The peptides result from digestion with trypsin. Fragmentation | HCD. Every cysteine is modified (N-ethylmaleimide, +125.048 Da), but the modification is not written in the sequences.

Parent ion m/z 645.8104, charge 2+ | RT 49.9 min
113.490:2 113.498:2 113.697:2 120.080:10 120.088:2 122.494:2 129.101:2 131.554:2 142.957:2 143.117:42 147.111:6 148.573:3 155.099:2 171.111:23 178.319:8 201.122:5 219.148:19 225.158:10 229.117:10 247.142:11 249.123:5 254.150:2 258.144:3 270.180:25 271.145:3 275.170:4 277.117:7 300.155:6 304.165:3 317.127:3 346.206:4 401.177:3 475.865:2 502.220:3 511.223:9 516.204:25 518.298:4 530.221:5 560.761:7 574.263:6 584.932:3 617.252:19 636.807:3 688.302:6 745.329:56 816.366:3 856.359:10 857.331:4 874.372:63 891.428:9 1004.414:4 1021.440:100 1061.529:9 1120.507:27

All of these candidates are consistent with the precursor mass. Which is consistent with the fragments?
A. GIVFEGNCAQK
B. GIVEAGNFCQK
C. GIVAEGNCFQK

GIVFEGNCAQK (A). b and y ions matched in the spectrum: 13 for A, 8 for B and 8 for C.

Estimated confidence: high, 99%
Ions assigned: {"y8": 1021.44, "y7": 874.37, "y6": 745.33, "a2": 143.12, "y9": 1120.51, "b3": 270.18, "b2": 171.11, "int. VF-CO": 219.15, "int. VF": 247.14, "immonium F": 120.08, "y7-H2O": 856.36, "y8++": 511.22, "y9++": 560.76, "int. FE": 277.12, "y1": 147.11, "y5": 688.30, "y4": 574.26, "int. FE-CO": 249.12, "y7-NH3": 857.33, "y3": 346.21, "y2": 275.17, "y8-NH3": 1004.41, "y2-NH3": 258.14, "parent-H2O++": 636.81, "y8-H2O++": 502.22, "y1-H2O": 129.10}